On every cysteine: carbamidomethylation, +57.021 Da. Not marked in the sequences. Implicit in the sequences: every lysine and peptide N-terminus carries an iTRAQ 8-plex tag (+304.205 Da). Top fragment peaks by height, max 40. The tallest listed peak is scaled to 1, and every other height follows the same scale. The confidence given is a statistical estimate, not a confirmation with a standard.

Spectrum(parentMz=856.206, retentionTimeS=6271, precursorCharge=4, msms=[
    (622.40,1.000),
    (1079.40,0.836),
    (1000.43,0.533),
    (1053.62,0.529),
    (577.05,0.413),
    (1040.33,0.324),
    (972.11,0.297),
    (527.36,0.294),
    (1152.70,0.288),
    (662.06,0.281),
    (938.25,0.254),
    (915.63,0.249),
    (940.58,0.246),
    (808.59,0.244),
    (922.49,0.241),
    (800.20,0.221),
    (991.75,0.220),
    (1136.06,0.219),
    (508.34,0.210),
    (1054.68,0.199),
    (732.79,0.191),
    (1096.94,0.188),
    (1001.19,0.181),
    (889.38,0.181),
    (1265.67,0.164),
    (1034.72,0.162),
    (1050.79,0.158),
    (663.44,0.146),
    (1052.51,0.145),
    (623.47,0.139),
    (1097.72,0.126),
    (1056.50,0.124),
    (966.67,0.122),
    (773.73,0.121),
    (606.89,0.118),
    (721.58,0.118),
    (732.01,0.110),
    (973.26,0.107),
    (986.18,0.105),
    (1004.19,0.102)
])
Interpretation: EEYDVIVLGTGLTECILSGIM[Oxidation]SVNGK
Certainty: very high
Could also be: n/a
Elemental formula: C135[13C]14H249N35[15N]2O49S2 | Calculated monoisotopic mass: 3420.7982 Da | Explained intensity: 62% | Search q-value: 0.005 | Specificity: one end was not made by the enzyme | Order not fixed by the main ion series: E1-V5, G11-E14, C15-I16, S18-M21, G25-K26
Matched peaks: 508.34 is y2; 577.05 is b7^2+; 606.89 is y9^2+; 622.40 is y3; 623.47 is y3 isotope; 663.44 is y10^2+; 721.58 is y4; 800.20 is y12^2+; 808.59 is y5; 922.49 is b5-H2O; 940.58 is b5; 1000.43 is y16^2+; 1040.33 is b16-H2O^2+; 1050.79 is y17^2+; 1053.62 is b6; 1054.68 is b6 isotope; 1079.40 is y18^2+; 1152.70 is b7; 1265.67 is b8

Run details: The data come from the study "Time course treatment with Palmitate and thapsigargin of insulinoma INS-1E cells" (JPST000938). Material from Rattus rattus was analysed. Sample details: material: INS-1E insulinoma cells; strain: INS-1E. The digestion used trypsin. Instrument and fragmentation method: LTQ Orbitrap Velos, CID. Fragment masses are of low resolution, good to about 0.5 m/z.